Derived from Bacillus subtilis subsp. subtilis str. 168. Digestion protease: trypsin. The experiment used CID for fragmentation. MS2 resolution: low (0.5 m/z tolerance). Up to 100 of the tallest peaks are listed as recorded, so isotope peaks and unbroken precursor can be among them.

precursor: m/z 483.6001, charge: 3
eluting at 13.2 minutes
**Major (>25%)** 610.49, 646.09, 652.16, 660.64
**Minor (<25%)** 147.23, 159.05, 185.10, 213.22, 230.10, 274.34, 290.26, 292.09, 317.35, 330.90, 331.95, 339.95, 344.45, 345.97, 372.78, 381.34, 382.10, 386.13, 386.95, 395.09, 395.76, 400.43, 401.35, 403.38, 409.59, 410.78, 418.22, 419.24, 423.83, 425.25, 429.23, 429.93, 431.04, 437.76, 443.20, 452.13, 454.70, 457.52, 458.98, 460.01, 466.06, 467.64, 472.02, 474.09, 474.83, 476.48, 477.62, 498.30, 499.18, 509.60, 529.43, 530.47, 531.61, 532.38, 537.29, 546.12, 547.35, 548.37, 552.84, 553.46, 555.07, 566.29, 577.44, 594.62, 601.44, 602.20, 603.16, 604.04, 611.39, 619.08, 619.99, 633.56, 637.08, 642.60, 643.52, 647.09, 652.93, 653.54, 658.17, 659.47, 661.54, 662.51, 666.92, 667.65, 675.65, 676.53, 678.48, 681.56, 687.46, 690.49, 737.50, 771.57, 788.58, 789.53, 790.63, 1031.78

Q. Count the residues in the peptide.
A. A total of 11 residues.

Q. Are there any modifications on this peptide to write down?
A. No.

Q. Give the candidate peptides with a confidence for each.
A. VIREYQIERDK
How sure: 99%

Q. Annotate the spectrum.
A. 330.90 -> y5++, 418.22 -> y3, 476.48 -> y7++, 498.30 -> b4, 499.18 -> b4 isotope, 529.43 -> y4-H2O, 547.35 -> y4, 548.37 -> y4 isotope, 619.08 -> y9++, 652.16 -> b10++, 660.64 -> y5, 675.65 -> y10++, 789.53 -> b6, 790.63 -> b6 isotope

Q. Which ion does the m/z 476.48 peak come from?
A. The peak at m/z 476.48 is assigned to y7++, which represents the last 7 residues (YQIERDK), charge 2+.

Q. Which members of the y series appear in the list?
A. y3, y4, y5, y7, y9 and y10.

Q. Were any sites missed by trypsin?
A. No cut occurred after R3 and R9, so the count is 2.

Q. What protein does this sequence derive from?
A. Repressor Rok (rok, O34857), residues 22 to 32.